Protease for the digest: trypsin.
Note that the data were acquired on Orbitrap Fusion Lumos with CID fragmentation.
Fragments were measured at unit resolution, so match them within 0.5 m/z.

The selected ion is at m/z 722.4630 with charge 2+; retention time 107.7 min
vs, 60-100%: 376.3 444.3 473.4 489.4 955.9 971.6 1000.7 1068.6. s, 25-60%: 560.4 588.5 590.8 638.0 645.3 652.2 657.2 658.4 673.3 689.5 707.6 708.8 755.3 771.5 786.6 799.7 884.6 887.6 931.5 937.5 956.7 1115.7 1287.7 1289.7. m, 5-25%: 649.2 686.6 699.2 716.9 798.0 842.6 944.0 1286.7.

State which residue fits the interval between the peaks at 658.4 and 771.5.
The separation is 113.1, consistent with leucine or isoleucine (L/I) at residue mass 113.1.

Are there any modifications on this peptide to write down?
Yes, modified as follows: a TMT 6/10/11-plex tag on the N-terminus and a TMT 6/10/11-plex tag on K9.

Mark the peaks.
y1 376.3; b2 or y6^2 444.3; y2 473.4; y3 560.4; b4 658.4; b5 771.5; y5 786.6; b6 884.6; y6 887.6; b7 971.6; y7 1000.7; b8 1068.6; y8 1115.7

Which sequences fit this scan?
{"[+229.1629]-VDLTLLSPK[+229.1629]": "99%"}